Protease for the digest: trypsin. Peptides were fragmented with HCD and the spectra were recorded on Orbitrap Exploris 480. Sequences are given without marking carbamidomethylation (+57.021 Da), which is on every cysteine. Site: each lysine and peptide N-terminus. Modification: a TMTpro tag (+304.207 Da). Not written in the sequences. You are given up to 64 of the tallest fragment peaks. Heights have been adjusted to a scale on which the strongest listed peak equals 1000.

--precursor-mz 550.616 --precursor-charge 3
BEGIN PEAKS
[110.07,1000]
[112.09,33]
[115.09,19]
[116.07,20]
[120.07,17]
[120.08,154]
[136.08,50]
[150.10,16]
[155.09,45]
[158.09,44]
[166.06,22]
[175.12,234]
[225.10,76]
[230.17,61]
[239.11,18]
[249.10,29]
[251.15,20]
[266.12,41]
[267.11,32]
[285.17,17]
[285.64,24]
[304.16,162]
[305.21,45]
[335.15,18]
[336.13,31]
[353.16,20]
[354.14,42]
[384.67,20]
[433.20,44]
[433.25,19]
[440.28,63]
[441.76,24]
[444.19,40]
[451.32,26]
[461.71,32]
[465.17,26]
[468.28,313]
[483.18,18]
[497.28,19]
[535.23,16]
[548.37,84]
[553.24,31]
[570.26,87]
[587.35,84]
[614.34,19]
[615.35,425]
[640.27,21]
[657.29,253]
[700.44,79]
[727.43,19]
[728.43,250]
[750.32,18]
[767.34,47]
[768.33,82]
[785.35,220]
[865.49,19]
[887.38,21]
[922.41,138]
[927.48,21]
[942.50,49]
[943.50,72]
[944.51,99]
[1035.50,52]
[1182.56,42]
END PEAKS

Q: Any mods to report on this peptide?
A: No modifications to list.

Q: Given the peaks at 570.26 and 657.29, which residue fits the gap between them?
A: The separation is 87.03, consistent with serine (S) at residue mass 87.03.

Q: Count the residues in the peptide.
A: 10 residues long.

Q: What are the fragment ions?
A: 175.12 is y1 +R; 304.16 is y2 +E; 433.20 is y3 +E; 570.26 is y4 +H; 285.64 is y4²⁺; 657.29 is y5 +S; 785.35 is y6 +Q; 922.41 is y7 +H; 461.71 is y7²⁺; 1035.50 is y8 +L; 1182.56 is y9 +F; 468.28 is b1 +Y; 615.35 is b2 +F; 728.43 is b3 +L; 865.49 is b4 +H; 433.25 is b4²⁺; 497.28 is b5²⁺ +Q; 158.09 is y1-NH3; 553.24 is y4-NH3; 640.27 is y5-NH3; 767.34 is y6-H2O; 768.33 is y6-NH3; 384.67 is y6-NH3²⁺; 440.28 is a1; 587.35 is a2; 700.44 is a3; 225.10 is int. SH; 239.11 is int. HE-CO; 249.10 is int. HE-H2O; 251.15 is int. LH; 266.12 is int. HQ; 267.11 is int. HE; 335.15 is int. HQS-H2O; 336.13 is int. SHE-H2O; 353.16 is int. HQS; 354.14 is int. SHE; 483.18 is int. SHEE; 110.07 is imm. H; 112.09 is imm. R-NH3; 120.08 is imm. F; 136.08 is imm. Y; 305.21 is intact tag

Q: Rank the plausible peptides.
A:
* YFLHQSHEER 99%

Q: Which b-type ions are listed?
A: b1, b2, b3, b4 and b5.

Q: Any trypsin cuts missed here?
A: It has none.

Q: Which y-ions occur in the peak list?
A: y1, y2, y3, y4, y5, y6, y7, y8 and y9.

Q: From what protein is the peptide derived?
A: Ferritin heavy chain (FTH1, P02794), residues 55 to 64.